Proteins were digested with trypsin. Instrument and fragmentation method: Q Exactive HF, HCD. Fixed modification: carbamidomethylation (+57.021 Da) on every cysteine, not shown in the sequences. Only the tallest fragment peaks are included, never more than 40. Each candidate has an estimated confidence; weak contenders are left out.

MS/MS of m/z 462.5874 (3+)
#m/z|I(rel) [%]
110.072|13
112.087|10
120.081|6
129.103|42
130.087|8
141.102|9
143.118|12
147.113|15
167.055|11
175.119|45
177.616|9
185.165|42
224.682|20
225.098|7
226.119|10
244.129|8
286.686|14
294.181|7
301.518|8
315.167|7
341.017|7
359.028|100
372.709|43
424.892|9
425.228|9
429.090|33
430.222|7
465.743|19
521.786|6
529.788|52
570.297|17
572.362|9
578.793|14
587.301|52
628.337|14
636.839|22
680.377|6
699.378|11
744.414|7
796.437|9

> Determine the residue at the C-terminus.
R, arginine.

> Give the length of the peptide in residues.
12 residues.

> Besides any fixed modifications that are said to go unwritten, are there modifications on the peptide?
Yes, the peptide has deamidation on N6.

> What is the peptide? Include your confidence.
IVDKAN[Deamidated]GDQLRR, very strong

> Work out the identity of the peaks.
112.087 is imm. R-NH3, 175.119 is y1, 185.165 is a2, 244.129 is DK internal, 286.686 is y4²⁺, 315.167 is DKA internal, 372.709 is y6²⁺, 424.892 is y11³⁺, 425.228 is y11³⁺ isotope, 430.222 is y7²⁺, 465.743 is y8²⁺, 529.788 is y9²⁺, 572.362 is y4, 578.793 is y10-NH3²⁺, 587.301 is y10²⁺, 636.839 is y11²⁺, 699.378 is b7, 744.414 is y6